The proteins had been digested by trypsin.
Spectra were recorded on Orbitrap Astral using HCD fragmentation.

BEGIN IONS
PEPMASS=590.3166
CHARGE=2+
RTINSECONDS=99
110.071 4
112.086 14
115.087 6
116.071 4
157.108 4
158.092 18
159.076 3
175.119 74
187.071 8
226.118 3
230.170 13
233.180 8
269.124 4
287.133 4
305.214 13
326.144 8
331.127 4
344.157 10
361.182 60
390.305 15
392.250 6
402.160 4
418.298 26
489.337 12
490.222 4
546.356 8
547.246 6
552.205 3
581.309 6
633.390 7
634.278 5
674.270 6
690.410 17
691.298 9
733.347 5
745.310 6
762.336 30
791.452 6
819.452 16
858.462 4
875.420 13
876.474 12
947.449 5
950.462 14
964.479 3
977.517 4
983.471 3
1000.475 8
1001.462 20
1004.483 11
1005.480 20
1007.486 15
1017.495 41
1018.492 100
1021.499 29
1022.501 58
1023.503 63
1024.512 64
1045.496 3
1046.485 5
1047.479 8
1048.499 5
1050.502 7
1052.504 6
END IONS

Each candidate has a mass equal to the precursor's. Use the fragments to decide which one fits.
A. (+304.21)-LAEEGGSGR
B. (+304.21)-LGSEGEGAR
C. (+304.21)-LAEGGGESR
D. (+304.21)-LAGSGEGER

Option: D; peptide: (+304.21)-LAGSGEGER.

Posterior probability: 99%
Peak labels:
| m/z | ion |
|---|---|
| 175.119 | y1 |
| 361.182 | y3 |
| 490.222 | y4 |
| 547.246 | y5 |
| 634.278 | y6 |
| 691.298 | y7 |
| 762.336 | y8 |
| 418.298 | b1 |
| 489.337 | b2 |
| 546.356 | b3 |
| 633.390 | b4 |
| 690.410 | b5 |
| 819.452 | b6 |
| 876.474 | b7 |
| 157.108 | y1-H2O |
| 158.092 | y1-NH3 |
| 287.133 | y2-NH3 |
| 344.157 | y3-NH3 |
| 674.270 | y7-NH3 |
| 745.310 | y8-NH3 |
| 858.462 | b7-H2O |
| 390.305 | a1 |
| 791.452 | a6 |
| 581.309 | prec-H2O 2+ |
| 331.127 | internal-GSGE |
| 112.086 | immonium R-NH3 |
| 305.214 | intact tag |